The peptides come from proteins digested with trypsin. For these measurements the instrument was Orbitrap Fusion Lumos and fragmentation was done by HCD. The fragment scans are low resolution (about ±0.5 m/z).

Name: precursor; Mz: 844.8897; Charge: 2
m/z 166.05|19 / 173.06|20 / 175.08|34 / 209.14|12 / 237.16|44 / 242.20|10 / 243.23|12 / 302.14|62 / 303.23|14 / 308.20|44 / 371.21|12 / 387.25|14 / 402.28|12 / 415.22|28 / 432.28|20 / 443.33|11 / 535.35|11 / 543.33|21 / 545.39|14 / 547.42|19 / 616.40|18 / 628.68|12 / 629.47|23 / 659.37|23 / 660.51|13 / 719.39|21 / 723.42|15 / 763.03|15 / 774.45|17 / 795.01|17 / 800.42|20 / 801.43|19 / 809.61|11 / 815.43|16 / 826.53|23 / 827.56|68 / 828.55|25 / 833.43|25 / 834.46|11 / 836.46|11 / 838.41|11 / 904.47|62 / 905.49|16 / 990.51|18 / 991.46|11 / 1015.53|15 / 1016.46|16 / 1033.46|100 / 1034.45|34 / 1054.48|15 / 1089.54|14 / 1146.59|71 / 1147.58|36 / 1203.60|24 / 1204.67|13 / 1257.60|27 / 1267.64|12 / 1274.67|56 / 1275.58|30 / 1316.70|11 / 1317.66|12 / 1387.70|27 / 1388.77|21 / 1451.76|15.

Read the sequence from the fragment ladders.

Converting the precursor at m/z 844.8897 (2+) to neutral mass gives 1687.765 Da.

y ladder from the C-terminus, baseline water + proton = 19.018:
y1 175.08: +156.06 = R
y2 303.23: +128.15 = K/Q
y3 432.28: +129.05 = E
y4 547.42: +115.14 = D
y6 719.39: +171.97 = a gap (could be A + T, or D + G, in either order)
y7 833.43: +114.04 = N
y8 904.47: +71.04 = A
y9 1033.46: +128.99 = E
y10 1146.59: +113.13 = L/I
y11 1274.67: +128.08 = K/Q
y12 1387.70: +113.03 = L/I
Step from the final y ion to the whole peptide (MH+): 301.07 = a gap (could be D + W, in either order)

b series, N-terminal residue first, counted from a proton (1.007):
b2 173.06: +172.05 = a gap (could be A + T, or D + G, in either order)
b3 302.14: +129.08 = E
b4 415.22: +113.08 = L/I
b5 543.33: +128.11 = K/Q
b 1257.60: +714.27 = an unresolved gap
End of the b ladder to MH+ - H2O: 413.16 = an unresolved gap

These singly charged ions give only part of the sequence: {172.05}EL(K/Q)LEAN{171.97}DE(K/Q)R. I and L are not distinguished.

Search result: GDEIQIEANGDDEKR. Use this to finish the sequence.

GD accounts for the 172.05 gap (calc. 172.048).
GD accounts for the 171.97 gap (calc. 172.048).
Calculated mass 1687.765 Da; observed 1687.765 Da.

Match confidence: 99%
Peaks accounted for: y1 (175.08), y2 (303.23), y3 (432.28), y4 (547.42), y6 (719.39), y7 (833.43), y8 (904.47), y9 (1033.46), y10 (1146.59), y11 (1274.67), y12 (1387.70), b2 (173.06), b3 (302.14), b4 (415.22), b5 (543.33), b12 (1257.60), y7-H2O (815.43), y9-H2O (1015.53), y9-NH3 (1016.46), b8-H2O (838.41), a4 (387.25), y7 isotope (834.46), y8 isotope (905.49), y9 isotope (1034.45), y10 isotope (1147.58), y11 isotope (1275.58), y12 isotope (1388.77)